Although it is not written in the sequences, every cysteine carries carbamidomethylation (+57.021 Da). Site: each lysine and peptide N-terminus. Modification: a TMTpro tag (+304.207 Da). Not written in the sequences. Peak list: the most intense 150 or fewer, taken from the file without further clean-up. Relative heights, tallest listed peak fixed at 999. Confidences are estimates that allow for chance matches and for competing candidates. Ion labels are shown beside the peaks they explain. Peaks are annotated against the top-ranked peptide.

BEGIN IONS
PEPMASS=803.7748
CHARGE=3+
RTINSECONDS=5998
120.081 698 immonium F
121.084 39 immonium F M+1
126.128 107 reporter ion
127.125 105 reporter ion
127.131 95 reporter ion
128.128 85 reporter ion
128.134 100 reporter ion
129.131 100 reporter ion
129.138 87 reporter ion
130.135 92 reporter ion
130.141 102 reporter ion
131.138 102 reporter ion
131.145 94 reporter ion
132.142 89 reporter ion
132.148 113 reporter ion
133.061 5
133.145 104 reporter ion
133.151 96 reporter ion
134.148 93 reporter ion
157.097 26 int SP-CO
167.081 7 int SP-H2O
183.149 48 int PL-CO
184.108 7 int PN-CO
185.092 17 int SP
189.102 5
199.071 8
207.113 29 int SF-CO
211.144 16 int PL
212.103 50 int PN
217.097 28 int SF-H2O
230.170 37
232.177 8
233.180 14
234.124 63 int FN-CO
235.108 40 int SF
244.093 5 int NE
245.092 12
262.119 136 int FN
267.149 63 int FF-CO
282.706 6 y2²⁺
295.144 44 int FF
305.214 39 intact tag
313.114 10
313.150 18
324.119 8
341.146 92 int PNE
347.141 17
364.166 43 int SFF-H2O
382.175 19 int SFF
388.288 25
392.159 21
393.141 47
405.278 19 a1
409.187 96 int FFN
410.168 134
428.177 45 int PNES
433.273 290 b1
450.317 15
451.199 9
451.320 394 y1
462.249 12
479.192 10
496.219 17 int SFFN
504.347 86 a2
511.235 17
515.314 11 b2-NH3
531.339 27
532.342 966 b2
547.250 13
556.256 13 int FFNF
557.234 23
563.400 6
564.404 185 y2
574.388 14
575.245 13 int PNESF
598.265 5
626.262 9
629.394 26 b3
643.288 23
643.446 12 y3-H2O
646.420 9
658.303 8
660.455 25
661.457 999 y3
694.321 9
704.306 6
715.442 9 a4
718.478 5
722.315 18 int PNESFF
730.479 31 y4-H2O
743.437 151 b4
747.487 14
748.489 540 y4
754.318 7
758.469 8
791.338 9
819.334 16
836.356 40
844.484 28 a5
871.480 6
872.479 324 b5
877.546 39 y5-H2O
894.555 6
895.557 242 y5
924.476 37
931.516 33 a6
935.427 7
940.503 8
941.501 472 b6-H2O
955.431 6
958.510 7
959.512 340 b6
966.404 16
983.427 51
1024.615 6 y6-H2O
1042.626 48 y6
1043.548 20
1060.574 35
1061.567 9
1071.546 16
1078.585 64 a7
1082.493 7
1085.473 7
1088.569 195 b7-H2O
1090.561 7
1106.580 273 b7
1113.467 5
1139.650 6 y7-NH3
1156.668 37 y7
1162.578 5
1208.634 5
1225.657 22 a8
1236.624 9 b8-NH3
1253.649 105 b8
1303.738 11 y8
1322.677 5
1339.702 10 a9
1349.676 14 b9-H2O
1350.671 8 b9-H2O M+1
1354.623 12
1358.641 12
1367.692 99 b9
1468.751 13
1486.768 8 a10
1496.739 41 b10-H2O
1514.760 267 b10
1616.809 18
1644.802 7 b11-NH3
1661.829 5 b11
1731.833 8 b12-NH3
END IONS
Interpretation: QVPNESFFNFFSPLK
How sure: 99%
Next best: none close
Molecular formula: C103[13C]14H171N21[15N]4O29; Theoretical neutral mass: 2408.3026 Da; Error: +0.0 ppm; Intensity explained: 90%; Protein: Nucleosome assembly protein 1-like 4 (Nap1l4, Q5U2Z3); Protein positions: 283-297; Species: Rattus norvegicus

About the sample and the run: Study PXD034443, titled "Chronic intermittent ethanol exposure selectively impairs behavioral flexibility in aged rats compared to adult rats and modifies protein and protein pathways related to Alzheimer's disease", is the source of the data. The sample analysed here came from Rattus norvegicus. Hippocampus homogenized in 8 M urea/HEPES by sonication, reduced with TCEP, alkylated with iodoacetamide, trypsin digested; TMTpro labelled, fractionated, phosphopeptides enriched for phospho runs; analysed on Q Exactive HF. Experimental condition: material: hippocampus; time: young adult (8 weeks old at start); tmt mix: ethanol gavage and water gavage rats; fraction: 20. enzyme=trypsin. Spectra were acquired on Q Exactive HF.